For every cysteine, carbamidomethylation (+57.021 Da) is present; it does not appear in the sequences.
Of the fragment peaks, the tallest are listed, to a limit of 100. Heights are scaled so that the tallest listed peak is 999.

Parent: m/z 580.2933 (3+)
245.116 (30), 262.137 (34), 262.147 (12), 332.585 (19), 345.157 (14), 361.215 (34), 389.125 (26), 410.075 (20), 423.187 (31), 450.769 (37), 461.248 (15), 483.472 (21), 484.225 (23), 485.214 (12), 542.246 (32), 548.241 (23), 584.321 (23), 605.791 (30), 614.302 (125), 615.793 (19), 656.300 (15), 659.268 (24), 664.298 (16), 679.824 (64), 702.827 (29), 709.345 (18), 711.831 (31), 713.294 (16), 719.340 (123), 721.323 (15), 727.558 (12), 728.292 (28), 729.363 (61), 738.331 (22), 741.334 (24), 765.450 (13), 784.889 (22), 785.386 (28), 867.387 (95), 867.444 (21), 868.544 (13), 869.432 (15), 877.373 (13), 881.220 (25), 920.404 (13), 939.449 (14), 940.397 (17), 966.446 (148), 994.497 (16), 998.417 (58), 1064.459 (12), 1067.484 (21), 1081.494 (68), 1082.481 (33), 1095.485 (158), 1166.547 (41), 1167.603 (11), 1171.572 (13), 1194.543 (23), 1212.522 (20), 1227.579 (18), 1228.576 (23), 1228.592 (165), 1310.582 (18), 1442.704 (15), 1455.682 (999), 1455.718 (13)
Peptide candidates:
  GLLPMPRPEEEEVDK - 99%
PTMs: none; Calculated monoisotopic mass: 1737.8607 Da; Precursor error: -1.5 ppm; Intensity explained: 48%; Cleavages seen: 8 of 14; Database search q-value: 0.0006; Protein match: Cystein proteinase inhibitor protein salarin (salarin, Q70SU8); Stretches of unproven order: G1-L2, P6-R7, D14-K15
Assigned peaks: 262.14 -> y2+ +DK; 361.22 -> y3+ +V; 877.37 -> y7+; 1227.58 -> y10+ +PRP; 614.30 -> y10++; 679.82 -> y11++ +M; 1455.68 -> y12+ +P; 784.89 -> y13++ +L; 765.45 -> b7+; 245.12 -> y2-NH3+; 605.79 -> y10-NH3++; 719.34 -> y12-H2O++; 785.39 -> y13++ isotope; 1228.58 -> y10+ isotope

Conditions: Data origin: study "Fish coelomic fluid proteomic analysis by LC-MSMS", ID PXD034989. The protein sample was treated with trypsin for digestion. Recorded on timsTOF Pro.